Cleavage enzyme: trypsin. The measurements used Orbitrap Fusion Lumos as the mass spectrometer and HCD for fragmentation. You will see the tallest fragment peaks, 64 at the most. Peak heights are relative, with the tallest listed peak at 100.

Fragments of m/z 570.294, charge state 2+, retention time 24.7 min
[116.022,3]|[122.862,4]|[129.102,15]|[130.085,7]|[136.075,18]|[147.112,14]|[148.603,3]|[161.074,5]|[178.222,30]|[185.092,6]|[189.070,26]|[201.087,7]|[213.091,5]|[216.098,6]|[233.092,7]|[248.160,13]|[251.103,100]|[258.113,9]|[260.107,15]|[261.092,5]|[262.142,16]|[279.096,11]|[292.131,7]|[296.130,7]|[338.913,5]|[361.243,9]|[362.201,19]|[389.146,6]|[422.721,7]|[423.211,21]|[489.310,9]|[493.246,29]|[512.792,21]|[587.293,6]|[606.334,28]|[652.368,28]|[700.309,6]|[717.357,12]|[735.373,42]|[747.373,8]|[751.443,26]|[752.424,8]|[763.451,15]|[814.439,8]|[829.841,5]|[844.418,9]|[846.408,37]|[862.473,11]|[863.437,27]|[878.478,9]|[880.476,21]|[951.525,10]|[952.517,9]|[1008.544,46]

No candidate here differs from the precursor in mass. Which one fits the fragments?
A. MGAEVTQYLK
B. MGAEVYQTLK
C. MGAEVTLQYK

Best fit: B
Matches (b and y ions) = 9 for A, 11 for B and 9 for C.

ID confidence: confident, 99%
Explained peaks:
| m/z | ion |
|---|---|
| 129.102 | y1-H2O |
| 130.085 | y1-NH3 |
| 136.075 | Imm-Y |
| 147.112 | y1 |
| 161.074 | a2 |
| 189.070 | b2 |
| 260.107 | b3 |
| 361.243 | y3 |
| 389.146 | b4 |
| 489.310 | y4 |
| 652.368 | y5 |
| 751.443 | y6 |
| 862.473 | y7-H2O |
| 863.437 | y7-NH3 |
| 880.476 | y7 |
| 951.525 | y8 |
| 1008.544 | y9 |